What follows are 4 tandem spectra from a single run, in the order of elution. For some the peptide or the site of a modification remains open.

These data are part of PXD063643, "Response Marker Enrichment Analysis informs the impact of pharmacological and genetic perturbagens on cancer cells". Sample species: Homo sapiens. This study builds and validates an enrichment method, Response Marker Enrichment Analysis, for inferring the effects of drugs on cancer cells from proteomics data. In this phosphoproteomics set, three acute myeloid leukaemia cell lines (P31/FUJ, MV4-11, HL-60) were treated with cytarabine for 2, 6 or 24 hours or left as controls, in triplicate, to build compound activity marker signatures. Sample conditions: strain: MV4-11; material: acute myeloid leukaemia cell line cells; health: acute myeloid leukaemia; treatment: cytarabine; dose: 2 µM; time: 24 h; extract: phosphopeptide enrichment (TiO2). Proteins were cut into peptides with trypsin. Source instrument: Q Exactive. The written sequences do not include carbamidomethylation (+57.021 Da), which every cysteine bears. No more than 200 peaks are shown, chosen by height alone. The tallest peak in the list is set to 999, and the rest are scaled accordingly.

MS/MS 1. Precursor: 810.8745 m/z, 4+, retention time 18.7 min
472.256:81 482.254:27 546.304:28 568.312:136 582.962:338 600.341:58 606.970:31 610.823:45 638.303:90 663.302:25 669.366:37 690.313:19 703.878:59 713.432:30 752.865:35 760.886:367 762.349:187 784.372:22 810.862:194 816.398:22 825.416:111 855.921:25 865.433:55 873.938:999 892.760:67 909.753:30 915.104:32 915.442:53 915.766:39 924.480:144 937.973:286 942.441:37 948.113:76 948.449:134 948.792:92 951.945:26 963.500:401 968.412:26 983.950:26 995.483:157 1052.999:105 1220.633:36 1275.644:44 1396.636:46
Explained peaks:
y4: 472.256
y5: 600.341
y8: 963.500
y8^2+: 482.254
y9^2+: 546.304
y10: 1220.633
y10^2+: 610.823
y12^2+: 703.878
y13^2+: 760.886
y14^2+: 825.416
y15^2+: 873.938
y15^3+: 582.962
y17^2+: 937.973
y18^2+: 995.483
y19^2+: 1052.999
y14-18^2+: 816.398
y15-17^2+: 865.433
b13-98^2+: 663.302
b14-98: 1396.636
Leading candidate: S[Phospho]NVVSPTKNEDN[Deamidated]GAPENSVEKPHEKPEAR
Confidence in the match: fairly confident, 90%
Monoisotopic mass: 3239.4732 Da
Observed mass: 3239.469 Da

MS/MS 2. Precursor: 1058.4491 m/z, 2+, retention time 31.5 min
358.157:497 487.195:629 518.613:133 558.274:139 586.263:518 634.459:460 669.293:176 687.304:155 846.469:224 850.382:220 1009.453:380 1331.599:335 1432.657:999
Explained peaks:
y9: 846.469
b4: 487.195
b5: 586.263
b6: 687.304
y14-98: 1331.599
y15-98: 1432.657
b6-18: 669.293
b16-98^2+: 850.382
precursor-98^2+: 1009.453
Leading candidate: GHYEVTGS[Phospho]DDETGKLQGSGV
Confidence in the match: leaning, 75%
Next best: GHYEVT[Phospho]GSDDETGKLQGSGV [doubtful, 15%]
The doubt is over which residue is modified.
Observed mass: 2114.884 Da

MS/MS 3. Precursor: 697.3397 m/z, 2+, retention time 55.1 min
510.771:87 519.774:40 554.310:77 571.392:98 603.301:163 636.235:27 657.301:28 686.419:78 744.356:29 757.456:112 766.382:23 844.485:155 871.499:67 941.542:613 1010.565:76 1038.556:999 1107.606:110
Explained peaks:
y5: 571.392
y6: 686.419
y7: 757.456
y8: 844.485
y9: 941.542
y11^2+: 603.301
y10-98: 1010.565
y11-98: 1107.606
y11-98^2+: 554.310
Leading candidate: STPS[Phospho]PSADLLGLR
Confidence in the match: confident, 98%
Monoisotopic mass: 1392.6650 Da
Observed mass: 1392.665 Da

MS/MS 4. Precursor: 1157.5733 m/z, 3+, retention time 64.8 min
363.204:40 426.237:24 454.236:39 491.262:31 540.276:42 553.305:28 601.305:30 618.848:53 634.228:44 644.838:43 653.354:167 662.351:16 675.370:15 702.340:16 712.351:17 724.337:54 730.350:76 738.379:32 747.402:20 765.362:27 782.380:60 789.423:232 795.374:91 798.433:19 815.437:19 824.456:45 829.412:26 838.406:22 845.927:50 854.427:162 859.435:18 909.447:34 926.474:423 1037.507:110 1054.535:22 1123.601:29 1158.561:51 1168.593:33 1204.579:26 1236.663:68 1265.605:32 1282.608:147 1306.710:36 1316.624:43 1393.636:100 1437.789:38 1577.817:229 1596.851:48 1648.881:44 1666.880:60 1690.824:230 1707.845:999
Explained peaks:
y4: 454.236
y5: 601.305
y6: 730.350
y7: 829.412
y8: 926.474
y9: 1054.535
y10: 1168.593
y11: 1282.608
y15: 1707.845
y15^2+: 854.427
y6-18: 712.351
y8-17: 909.447
y9-17: 1037.507
y11-17: 1265.605
y12-17: 1393.636
y15-17: 1690.824
y15-17^2+: 845.927
b4-98: 363.204
b5-98: 491.262
b11-98: 1123.601
b12-98: 1236.663
b12-18: 1316.624
b12-98^2+: 618.848
b13-98^2+: 662.351
b13-18^2+: 702.340
b15-98^2+: 747.402
b16-17^2+: 838.406
PSLQ internal: 426.237
PSLQN internal: 540.276
PVEFNH internal: 724.337
Leading candidate: S[Phospho]PPVQPHTPVTISLGTAPSLQNNQPVEFNHAI
Confidence in the match: tentative, 55%
Next best: SPPVQPHT[Phospho]PVTISLGTAPSLQNNQPVEFNHAI [doubtful, 30%]
The doubt is over which residue is modified.
Observed mass: 3469.698 Da